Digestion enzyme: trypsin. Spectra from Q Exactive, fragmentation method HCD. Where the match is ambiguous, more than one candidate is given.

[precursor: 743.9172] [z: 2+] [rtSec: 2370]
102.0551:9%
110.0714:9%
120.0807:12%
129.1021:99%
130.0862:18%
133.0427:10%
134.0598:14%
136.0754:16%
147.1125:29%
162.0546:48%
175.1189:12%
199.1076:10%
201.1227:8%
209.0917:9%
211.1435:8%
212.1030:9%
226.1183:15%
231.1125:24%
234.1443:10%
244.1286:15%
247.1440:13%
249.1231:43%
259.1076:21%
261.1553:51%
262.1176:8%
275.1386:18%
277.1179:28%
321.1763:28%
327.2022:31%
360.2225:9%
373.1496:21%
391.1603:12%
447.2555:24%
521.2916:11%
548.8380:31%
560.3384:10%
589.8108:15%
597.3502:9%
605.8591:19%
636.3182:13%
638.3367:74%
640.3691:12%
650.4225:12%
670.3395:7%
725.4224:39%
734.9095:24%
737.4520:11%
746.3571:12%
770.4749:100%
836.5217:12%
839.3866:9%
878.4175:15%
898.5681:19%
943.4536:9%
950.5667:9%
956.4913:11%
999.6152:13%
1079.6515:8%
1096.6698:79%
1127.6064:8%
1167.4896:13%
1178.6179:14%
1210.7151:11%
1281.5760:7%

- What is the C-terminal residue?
  K, that is, lysine.

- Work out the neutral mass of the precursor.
  It comes to 1485.820 Da, via (m/z − 1.00728) × 2.

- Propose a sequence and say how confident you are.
  EFNPTKPLLSVNK
Confidence: very high, 99%

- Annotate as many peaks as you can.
  - 147.1125: y1
- 261.1553: y2
- 360.2225: y3
- 447.2555: y4
- 560.3384: y5
- 770.4749: y7
- 898.5681: y8
- 999.6152: y9
- 1096.6698: y10
- 548.8380: y10^2+
- 1210.7151: y11
- 605.8591: y11^2+
- 277.1179: b2
- 391.1603: b3
- 1127.6064: b10
- 129.1021: y1-H2O
- 130.0862: y1-NH3
- 244.1286: y2-NH3
- 1079.6515: y10-NH3
- 597.3502: y11-NH3^2+
- 259.1076: b2-H2O
- 373.1496: b3-H2O
- 102.0551: a1
- 249.1231: a2
- 734.9095: prec-H2O^2+
- 199.1076: int(PT)
- 201.1227: int(LS)
- 211.1435: int(PL)
- 212.1030: int(NP)
- 262.1176: int(FN)
- 327.2022: int(PTK)
- 650.4225: int(PTKPLL)
- 120.0807: immonium F

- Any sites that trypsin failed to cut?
  No, none.

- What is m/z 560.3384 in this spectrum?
  That's y5 at m/z 560.3384, in other words the last 5 residues (LSVNK), charge 1+.

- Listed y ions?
  y1, y2, y3, y4, y5, y7, y8, y9, y10 and y11.

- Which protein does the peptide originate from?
  Ataxin-2-like protein (ATXN2L, Q8WWM7), residues 665 to 677.